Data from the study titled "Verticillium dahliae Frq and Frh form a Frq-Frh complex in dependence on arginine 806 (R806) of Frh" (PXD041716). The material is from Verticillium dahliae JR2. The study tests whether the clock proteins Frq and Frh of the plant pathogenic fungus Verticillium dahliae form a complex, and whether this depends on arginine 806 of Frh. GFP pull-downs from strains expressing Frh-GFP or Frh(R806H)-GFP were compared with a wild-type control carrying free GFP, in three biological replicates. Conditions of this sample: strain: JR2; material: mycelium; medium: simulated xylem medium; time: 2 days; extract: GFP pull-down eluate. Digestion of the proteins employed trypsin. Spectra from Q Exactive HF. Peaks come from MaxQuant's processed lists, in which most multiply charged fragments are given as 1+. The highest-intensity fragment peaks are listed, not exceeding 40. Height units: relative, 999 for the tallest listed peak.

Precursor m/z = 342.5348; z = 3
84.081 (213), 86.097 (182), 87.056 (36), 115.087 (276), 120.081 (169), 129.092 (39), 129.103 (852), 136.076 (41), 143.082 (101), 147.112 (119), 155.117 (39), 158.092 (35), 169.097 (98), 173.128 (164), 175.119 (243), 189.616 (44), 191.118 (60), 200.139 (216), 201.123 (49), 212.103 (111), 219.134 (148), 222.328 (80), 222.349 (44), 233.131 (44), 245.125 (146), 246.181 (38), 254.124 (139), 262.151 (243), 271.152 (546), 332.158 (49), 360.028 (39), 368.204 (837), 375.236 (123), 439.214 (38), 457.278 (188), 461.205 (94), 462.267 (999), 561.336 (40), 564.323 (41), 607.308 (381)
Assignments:
m/z 462.267: y4
m/z 368.204: b3
m/z 271.152: b2
m/z 262.151: y2
m/z 175.119: y1
m/z 86.097: imm L/I
m/z 173.128: int. SL-CO
m/z 245.125: y2-NH3
m/z 254.124: b2-NH3
m/z 375.236: y3
m/z 201.123: int. SL
m/z 233.131: b4²⁺
m/z 564.323: b5
m/z 561.336: y5
m/z 87.056: a1
m/z 158.092: y1-NH3
Proposed peptide: NRPPVSLSR
Certainty: 99%
Mods: none
Monoisotopic mass: 1024.5778 Da
Mass error: +4.7 ppm
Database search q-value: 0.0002
From protein: Large ribosomal subunit protein uL15/eL18 domain-containing protein (BJF96_g996, A0A2J8CGE8)
Precursor neutral mass: 1024.583 Da